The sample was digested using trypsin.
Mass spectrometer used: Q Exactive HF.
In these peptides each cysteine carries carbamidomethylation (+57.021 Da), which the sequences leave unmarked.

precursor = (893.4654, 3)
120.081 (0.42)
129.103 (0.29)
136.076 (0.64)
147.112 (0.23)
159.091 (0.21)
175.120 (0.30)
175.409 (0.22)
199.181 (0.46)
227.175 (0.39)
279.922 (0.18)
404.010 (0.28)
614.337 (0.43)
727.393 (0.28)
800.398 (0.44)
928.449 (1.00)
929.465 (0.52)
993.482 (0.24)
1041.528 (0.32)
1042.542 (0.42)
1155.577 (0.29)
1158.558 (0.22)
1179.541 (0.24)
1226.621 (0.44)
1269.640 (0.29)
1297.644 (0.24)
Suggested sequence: LLSIGDKWEPEIAANIQADYLYR
Confidence in the match: 0.90
Molecular formula: C123H188N30O37 | Mass error: -0.3 ppm | Bond coverage: 10 of 22 | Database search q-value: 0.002 | Precursor neutral mass: 2677.374 Da | Order not shown by the fragments: S3-E9, P10-I12, A18-D19, Y20-Y22
Peak assignments:
120.081 (0.42) <unknown>
129.103 (0.29) <unknown>
136.076 (0.64) <Y immonium>
147.112 (0.23) <unknown>
159.091 (0.21) <W immonium>
175.120 (0.30) <y1>
175.409 (0.22) <unknown>
199.181 (0.46) <a2>
227.175 (0.39) <b2>
279.922 (0.18) <unknown>
404.010 (0.28) <unknown>
614.337 (0.43) <y4>
727.393 (0.28) <unknown>
800.398 (0.44) <y6>
928.449 (1.00) <y7>
929.465 (0.52) <unknown>
993.482 (0.24) <unknown>
1041.528 (0.32) <y8>
1042.542 (0.42) <b9>
1155.577 (0.29) <y9>
1158.558 (0.22) <unknown>
1179.541 (0.24) <unknown>
1226.621 (0.44) <y10>
1269.640 (0.29) <unknown>
1297.644 (0.24) <y11>